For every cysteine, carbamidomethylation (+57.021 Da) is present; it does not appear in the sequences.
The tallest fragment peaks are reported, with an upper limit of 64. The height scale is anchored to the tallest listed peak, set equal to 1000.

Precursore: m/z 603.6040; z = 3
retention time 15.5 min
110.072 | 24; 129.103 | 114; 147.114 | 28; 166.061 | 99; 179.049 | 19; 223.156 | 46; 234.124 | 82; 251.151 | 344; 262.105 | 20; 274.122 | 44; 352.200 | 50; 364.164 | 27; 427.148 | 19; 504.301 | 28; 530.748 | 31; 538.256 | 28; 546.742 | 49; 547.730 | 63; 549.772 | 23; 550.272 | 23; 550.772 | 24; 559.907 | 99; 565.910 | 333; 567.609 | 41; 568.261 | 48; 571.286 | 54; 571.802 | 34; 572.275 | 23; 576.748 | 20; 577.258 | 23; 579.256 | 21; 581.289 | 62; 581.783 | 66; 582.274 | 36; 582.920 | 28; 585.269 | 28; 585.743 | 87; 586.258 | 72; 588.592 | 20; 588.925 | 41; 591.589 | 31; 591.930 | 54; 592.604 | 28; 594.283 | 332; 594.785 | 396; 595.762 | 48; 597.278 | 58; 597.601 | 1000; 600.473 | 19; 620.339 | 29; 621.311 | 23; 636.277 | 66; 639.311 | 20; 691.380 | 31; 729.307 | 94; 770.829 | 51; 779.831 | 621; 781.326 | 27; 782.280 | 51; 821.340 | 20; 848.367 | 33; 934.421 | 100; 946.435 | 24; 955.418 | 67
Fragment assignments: prec-H2O^3+ 597.601, y13^2+ 779.831, b10^2+ isotope 594.785, b2 251.151, y14^3+ 565.910, b10^2+ 594.283, y1-H2O 129.103, y12^2+ 729.307, y9^2+ 585.743, y10^2+ 636.277, y13-H2O^2+ 770.829, y6 782.280, b3 352.200, a2 223.156, y14^2+ 848.367, b5 538.256, y1 147.114, b10-H2O^2+ 585.269, y3 364.164, imm. H 110.072, b6-H2O 621.311, b6 639.311, y9-H2O^2+ 576.748
Candidate sequences:
1. IHTGETPYKCEECGK - 0.99
Modifications: only the fixed ones
Precursor mass error: +1.8 ppm
Bond coverage: 9 of 14

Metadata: The sample: run type: standard. Dissociation method: HCD. Material: synthetic peptides.